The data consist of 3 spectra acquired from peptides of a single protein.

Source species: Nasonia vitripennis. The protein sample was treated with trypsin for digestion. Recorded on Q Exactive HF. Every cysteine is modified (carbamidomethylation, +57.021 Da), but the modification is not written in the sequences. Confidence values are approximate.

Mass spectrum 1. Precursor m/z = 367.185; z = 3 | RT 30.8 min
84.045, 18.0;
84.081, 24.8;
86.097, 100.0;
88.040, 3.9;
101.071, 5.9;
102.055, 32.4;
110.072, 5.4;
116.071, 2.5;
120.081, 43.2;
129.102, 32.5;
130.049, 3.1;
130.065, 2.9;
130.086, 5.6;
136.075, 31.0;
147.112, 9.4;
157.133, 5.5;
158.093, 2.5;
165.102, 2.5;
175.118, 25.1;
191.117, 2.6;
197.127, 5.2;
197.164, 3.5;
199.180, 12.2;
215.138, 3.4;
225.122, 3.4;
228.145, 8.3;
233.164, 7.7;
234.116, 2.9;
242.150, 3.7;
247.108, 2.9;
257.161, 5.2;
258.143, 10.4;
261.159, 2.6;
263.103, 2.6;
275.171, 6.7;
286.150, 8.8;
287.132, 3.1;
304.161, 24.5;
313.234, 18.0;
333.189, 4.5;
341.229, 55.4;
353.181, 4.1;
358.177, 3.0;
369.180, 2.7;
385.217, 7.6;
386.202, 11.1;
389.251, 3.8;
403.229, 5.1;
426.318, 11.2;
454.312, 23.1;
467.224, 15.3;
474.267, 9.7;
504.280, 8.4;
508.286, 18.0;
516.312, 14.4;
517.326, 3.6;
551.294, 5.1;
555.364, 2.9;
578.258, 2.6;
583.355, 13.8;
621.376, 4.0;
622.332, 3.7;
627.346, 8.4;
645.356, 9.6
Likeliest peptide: KIFDEYER (prob. 0.99)
Fragment annotation:
84.045, 18.0 (E-H2O immonium);
84.081, 24.8 (K-NH3 immonium);
86.097, 100.0 (L/I immonium);
88.040, 3.9 (D immonium);
101.071, 5.9 (n/a);
102.055, 32.4 (E immonium);
110.072, 5.4 (n/a);
116.071, 2.5 (n/a);
120.081, 43.2 (F immonium);
129.102, 32.5 (n/a);
130.049, 3.1 (n/a);
130.065, 2.9 (n/a);
130.086, 5.6 (n/a);
136.075, 31.0 (Y immonium);
147.112, 9.4 (n/a);
157.133, 5.5 (n/a);
158.093, 2.5 (y1-NH3);
165.102, 2.5 (n/a);
175.118, 25.1 (y1);
191.117, 2.6 (n/a);
197.127, 5.2 (n/a);
197.164, 3.5 (n/a);
199.180, 12.2 (n/a);
215.138, 3.4 (n/a);
225.122, 3.4 (n/a);
228.145, 8.3 (n/a);
233.164, 7.7 (n/a);
234.116, 2.9 (y3(2+));
242.150, 3.7 (n/a);
247.108, 2.9 (n/a);
257.161, 5.2 (n/a);
258.143, 10.4 (n/a);
261.159, 2.6 (n/a);
263.103, 2.6 (n/a);
275.171, 6.7 (n/a);
286.150, 8.8 (y2-H2O);
287.132, 3.1 (y2-NH3);
304.161, 24.5 (y2);
313.234, 18.0 (n/a);
333.189, 4.5 (n/a);
341.229, 55.4 (n/a);
353.181, 4.1 (n/a);
358.177, 3.0 (n/a);
369.180, 2.7 (n/a);
385.217, 7.6 (n/a);
386.202, 11.1 (n/a);
389.251, 3.8 (b3);
403.229, 5.1 (n/a);
426.318, 11.2 (n/a);
454.312, 23.1 (n/a);
467.224, 15.3 (y3);
474.267, 9.7 (n/a);
504.280, 8.4 (b4);
508.286, 18.0 (n/a);
516.312, 14.4 (n/a);
517.326, 3.6 (n/a);
551.294, 5.1 (n/a);
555.364, 2.9 (n/a);
578.258, 2.6 (y4-H2O);
583.355, 13.8 (n/a);
621.376, 4.0 (n/a);
622.332, 3.7 (n/a);
627.346, 8.4 (n/a);
645.356, 9.6 (n/a)
Probably mixed in: RALIELQQK (3+, m/z 366.89): y1 147.112, b2 228.145, y2 275.171, b3 341.229, y3 403.229, b4 454.312, y4 516.312, b5 583.355, y5 645.356

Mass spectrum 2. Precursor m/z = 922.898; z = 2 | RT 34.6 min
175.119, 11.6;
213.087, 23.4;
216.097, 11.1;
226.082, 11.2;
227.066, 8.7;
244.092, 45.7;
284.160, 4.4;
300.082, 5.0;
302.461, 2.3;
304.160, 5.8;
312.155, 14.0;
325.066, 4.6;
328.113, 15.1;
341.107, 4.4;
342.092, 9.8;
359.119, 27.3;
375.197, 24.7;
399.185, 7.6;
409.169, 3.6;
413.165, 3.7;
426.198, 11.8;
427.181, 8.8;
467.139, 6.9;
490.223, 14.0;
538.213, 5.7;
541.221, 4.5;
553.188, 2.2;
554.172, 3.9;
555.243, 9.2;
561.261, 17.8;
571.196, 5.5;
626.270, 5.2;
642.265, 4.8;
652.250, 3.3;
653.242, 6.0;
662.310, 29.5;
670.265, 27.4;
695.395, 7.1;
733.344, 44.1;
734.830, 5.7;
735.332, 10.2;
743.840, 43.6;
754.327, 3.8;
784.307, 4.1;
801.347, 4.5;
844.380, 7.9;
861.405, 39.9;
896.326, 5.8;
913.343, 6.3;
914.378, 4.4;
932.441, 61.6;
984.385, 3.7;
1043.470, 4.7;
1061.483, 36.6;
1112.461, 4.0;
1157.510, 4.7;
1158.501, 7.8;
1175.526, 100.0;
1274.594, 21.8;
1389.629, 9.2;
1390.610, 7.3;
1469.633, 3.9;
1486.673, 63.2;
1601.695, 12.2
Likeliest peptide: NEDPDVNEAQATADAER (prob. 0.99)
Fragment annotation:
175.119, 11.6 (y1);
213.087, 23.4 (int(DP));
216.097, 11.1 (a2);
226.082, 11.2 (b2-H2O);
227.066, 8.7 (b2-NH3);
244.092, 45.7 (b2);
284.160, 4.4 (n/a);
300.082, 5.0 (n/a);
302.461, 2.3 (n/a);
304.160, 5.8 (y2);
312.155, 14.0 (int(PDV));
325.066, 4.6 (n/a);
328.113, 15.1 (int(DPD));
341.107, 4.4 (b3-H2O);
342.092, 9.8 (b3-NH3);
359.119, 27.3 (b3);
375.197, 24.7 (y3);
399.185, 7.6 (n/a);
409.169, 3.6 (n/a);
413.165, 3.7 (n/a);
426.198, 11.8 (int(PDVN));
427.181, 8.8 (int(DPDV));
467.139, 6.9 (n/a);
490.223, 14.0 (y4);
538.213, 5.7 (n/a);
541.221, 4.5 (n/a);
553.188, 2.2 (b5-H2O);
554.172, 3.9 (b5-NH3);
555.243, 9.2 (int(PDVNE));
561.261, 17.8 (y5);
571.196, 5.5 (b5);
626.270, 5.2 (n/a);
642.265, 4.8 (n/a);
652.250, 3.3 (b6-H2O);
653.242, 6.0 (b6-NH3);
662.310, 29.5 (y6);
670.265, 27.4 (b6);
695.395, 7.1 (n/a);
733.344, 44.1 (y7);
734.830, 5.7 (y14-H2O(2+));
735.332, 10.2 (y14-NH3(2+));
743.840, 43.6 (y14(2+));
754.327, 3.8 (n/a);
784.307, 4.1 (b7);
801.347, 4.5 (y15(2+));
844.380, 7.9 (y8-NH3);
861.405, 39.9 (y8);
896.326, 5.8 (b8-NH3);
913.343, 6.3 (b8);
914.378, 4.4 (prec-NH3(2+));
932.441, 61.6 (y9);
984.385, 3.7 (b9);
1043.470, 4.7 (y10-H2O);
1061.483, 36.6 (y10);
1112.461, 4.0 (n/a);
1157.510, 4.7 (y11-H2O);
1158.501, 7.8 (y11-NH3);
1175.526, 100.0 (y11);
1274.594, 21.8 (y12);
1389.629, 9.2 (y13);
1390.610, 7.3 (n/a);
1469.633, 3.9 (y14-NH3);
1486.673, 63.2 (y14);
1601.695, 12.2 (y15)

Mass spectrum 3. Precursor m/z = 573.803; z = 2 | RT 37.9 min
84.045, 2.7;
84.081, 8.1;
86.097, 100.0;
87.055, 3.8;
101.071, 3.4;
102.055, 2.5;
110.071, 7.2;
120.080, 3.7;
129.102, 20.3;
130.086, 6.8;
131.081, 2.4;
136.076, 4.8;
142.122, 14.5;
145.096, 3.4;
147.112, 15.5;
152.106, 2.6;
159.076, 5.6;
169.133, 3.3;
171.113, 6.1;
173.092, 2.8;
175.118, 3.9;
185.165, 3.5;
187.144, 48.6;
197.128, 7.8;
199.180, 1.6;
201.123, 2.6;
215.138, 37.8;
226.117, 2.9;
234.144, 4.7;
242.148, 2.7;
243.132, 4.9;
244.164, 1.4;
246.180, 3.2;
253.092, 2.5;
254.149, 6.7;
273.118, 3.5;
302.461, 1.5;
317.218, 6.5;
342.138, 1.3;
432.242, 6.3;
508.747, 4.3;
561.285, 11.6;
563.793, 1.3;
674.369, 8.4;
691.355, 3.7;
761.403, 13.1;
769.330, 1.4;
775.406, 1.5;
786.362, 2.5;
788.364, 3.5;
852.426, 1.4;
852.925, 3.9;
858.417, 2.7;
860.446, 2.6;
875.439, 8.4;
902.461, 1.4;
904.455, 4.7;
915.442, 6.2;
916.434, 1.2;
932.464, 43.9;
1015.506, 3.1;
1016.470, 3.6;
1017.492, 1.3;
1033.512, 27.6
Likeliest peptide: ITGNSIEDAVK (prob. 0.99)
Fragment annotation:
84.045, 2.7 (E-H2O immonium);
84.081, 8.1 (K-NH3 immonium);
86.097, 100.0 (L/I immonium);
87.055, 3.8 (N immonium);
101.071, 3.4 (n/a);
102.055, 2.5 (E immonium);
110.071, 7.2 (n/a);
120.080, 3.7 (n/a);
129.102, 20.3 (y1-H2O);
130.086, 6.8 (y1-NH3);
131.081, 2.4 (int(TG-CO));
136.076, 4.8 (n/a);
142.122, 14.5 (n/a);
145.096, 3.4 (n/a);
147.112, 15.5 (y1);
152.106, 2.6 (n/a);
159.076, 5.6 (int(TG));
169.133, 3.3 (n/a);
171.113, 6.1 (int(AV));
173.092, 2.8 (n/a);
175.118, 3.9 (n/a);
185.165, 3.5 (n/a);
187.144, 48.6 (a2);
197.128, 7.8 (b2-H2O);
199.180, 1.6 (n/a);
201.123, 2.6 (int(SI));
215.138, 37.8 (b2);
226.117, 2.9 (n/a);
234.144, 4.7 (n/a);
242.148, 2.7 (n/a);
243.132, 4.9 (int(IE));
244.164, 1.4 (a3);
246.180, 3.2 (y2);
253.092, 2.5 (n/a);
254.149, 6.7 (b3-H2O);
273.118, 3.5 (int(TGN));
302.461, 1.5 (n/a);
317.218, 6.5 (y3);
342.138, 1.3 (n/a);
432.242, 6.3 (y4);
508.747, 4.3 (y10-NH3(2+));
561.285, 11.6 (y5);
563.793, 1.3 (n/a);
674.369, 8.4 (y6);
691.355, 3.7 (n/a);
761.403, 13.1 (y7);
769.330, 1.4 (n/a);
775.406, 1.5 (n/a);
786.362, 2.5 (n/a);
788.364, 3.5 (n/a);
852.426, 1.4 (n/a);
852.925, 3.9 (n/a);
858.417, 2.7 (y8-NH3);
860.446, 2.6 (n/a);
875.439, 8.4 (y8);
902.461, 1.4 (n/a);
904.455, 4.7 (n/a);
915.442, 6.2 (y9-NH3);
916.434, 1.2 (n/a);
932.464, 43.9 (y9);
1015.506, 3.1 (y10-H2O);
1016.470, 3.6 (n/a);
1017.492, 1.3 (n/a);
1033.512, 27.6 (y10)

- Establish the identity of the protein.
  Annexin (100113566, A0A7M7ITC4).

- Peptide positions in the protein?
  NEDPDVNEAQATADAER (169-185), KIFDEYER (215-222), ITGNSIEDAVK (223-233).

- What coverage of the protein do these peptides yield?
  Sequence coverage is 11% (36 of 324 residues).